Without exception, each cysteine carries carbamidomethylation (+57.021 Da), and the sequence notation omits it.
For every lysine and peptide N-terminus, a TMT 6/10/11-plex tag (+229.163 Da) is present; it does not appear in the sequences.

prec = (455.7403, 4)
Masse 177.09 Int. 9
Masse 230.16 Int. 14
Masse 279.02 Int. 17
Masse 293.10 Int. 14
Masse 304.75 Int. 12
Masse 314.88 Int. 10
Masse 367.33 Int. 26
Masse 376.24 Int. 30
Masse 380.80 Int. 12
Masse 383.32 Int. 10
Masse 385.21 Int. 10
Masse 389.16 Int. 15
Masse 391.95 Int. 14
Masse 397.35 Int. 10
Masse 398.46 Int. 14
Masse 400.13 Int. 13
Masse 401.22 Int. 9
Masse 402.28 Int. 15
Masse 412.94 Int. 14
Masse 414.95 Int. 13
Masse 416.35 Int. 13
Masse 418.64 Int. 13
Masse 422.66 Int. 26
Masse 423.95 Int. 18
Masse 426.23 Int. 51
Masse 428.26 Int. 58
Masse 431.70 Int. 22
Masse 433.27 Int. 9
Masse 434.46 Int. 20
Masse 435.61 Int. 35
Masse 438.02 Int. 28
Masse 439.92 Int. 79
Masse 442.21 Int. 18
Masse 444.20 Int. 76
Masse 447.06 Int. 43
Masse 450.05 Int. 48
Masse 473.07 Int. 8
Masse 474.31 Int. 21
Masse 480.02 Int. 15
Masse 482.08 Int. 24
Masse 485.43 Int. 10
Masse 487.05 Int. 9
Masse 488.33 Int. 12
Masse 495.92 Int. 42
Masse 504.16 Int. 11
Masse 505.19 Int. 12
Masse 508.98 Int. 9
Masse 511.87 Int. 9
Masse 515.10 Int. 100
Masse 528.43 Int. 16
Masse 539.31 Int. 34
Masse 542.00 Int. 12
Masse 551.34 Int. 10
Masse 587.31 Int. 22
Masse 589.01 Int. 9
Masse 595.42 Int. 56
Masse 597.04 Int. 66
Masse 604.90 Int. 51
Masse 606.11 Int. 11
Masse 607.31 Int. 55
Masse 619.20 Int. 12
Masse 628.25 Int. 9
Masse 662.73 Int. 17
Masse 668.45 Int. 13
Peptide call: NSM[Oxidation]NHIIHIDQPR (prob. 0.85)
Precursor mass error: -2.2 ppm | Explained intensity: 19% | Bond coverage: 5 of 12 | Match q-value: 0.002 | Precursor neutral mass: 1818.932 Da | Residues whose order the peaks leave open: N1-I6, Q11-R13
Fragment assignments: y4+ = 515.10 | y7++ = 439.92 | b8++ = 597.04 | b7++ = 528.43 | y3+ = 400.13 | y5+ = 628.25

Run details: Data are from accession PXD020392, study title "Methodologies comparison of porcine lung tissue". Species of origin: Sus scrofa domesticus. Sample conditions: material: lung tissue; tmt mix: control and hydrogen sulfide inhalation lung samples; fraction: fraction 4. Digest: trypsin. Recorded with CID fragmentation (instrument: Orbitrap Fusion Lumos). Fragment masses are of low resolution, good to about 0.5 m/z.